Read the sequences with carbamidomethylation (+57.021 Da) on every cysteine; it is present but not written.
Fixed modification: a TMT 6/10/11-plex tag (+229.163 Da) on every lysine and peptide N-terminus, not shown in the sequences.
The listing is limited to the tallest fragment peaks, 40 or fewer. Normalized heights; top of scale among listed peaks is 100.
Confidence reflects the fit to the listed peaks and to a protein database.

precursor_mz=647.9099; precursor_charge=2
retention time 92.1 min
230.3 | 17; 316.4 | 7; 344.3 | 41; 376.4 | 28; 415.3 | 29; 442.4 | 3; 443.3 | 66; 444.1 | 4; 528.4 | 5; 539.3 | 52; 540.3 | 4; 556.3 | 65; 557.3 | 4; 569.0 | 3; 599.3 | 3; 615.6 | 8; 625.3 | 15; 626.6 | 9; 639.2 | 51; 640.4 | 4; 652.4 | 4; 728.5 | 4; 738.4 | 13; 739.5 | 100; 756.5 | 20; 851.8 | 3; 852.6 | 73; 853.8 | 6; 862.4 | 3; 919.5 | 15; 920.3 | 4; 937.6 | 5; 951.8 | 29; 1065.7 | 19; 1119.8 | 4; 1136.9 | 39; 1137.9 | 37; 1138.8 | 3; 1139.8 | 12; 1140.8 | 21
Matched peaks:
739.5 → y4
852.6 → y5
443.3 → b2
556.3 → b3
539.3 → y2
639.2 → parent-H2O++
344.3 → b1
951.8 → y6
415.3 → a2
376.4 → y1
756.5 → b5
625.3 → b4-H2O
919.5 → b6
738.4 → b5-H2O
853.8 → y5 isotope
528.4 → a3
652.4 → y3
444.1 → b2 isotope
557.3 → b3 isotope
540.3 → y2 isotope
728.5 → a5
920.3 → b6 isotope
Candidate sequences:
1) NVISIYK, probability 0.99
Modifications: only the fixed ones
Molecular formula: C55[13C]8H105N11[15N]2O15
Mass error: -0.7 ppm
Intensity explained: 76%
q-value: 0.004
Protein: Sterol 4-C-methyltransferase strm-1 (PAPYR_9081, A0ABQ8UBX8)
Protein positions: 329-335
Protein's organism: Paratrimastix pyriformis
Neutral mass: 1293.805 Da
Order taken from the database: none

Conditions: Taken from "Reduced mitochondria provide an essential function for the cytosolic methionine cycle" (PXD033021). Material from Paratrimastix pyriformis was analysed. The protein sample was treated with trypsin for digestion. How were the spectra acquired? On Orbitrap Fusion, using CID. Fragments were measured at unit resolution, so match them within 0.5 m/z.